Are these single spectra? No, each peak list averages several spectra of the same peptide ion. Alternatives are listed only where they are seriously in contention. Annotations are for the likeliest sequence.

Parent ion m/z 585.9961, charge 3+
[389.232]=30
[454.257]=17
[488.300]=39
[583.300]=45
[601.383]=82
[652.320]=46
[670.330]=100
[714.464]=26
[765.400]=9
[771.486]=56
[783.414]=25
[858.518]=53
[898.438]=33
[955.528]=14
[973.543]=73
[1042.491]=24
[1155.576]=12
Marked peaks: y3 at 389.232; y4 at 488.300; y5 at 601.383; y6 at 714.464; y7 at 771.486; y8 at 858.518; y9 at 973.543; b4 at 454.257; b5 at 583.300; b6 at 670.330; b7 at 783.414; b8 at 898.438; b10 at 1042.491; b11 at 1155.576; y9-H2O at 955.528; b6-H2O at 652.320; b7-H2O at 765.400
First choice: KDPLESIDSGLLVIEK 0.99
Chemical formula: C78H134N18O27 | Calculated monoisotopic mass: 1754.9666 Da | Bonds covered: 10 of 15

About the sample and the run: Derived from Zea mays. Precursor fragmentation: CID.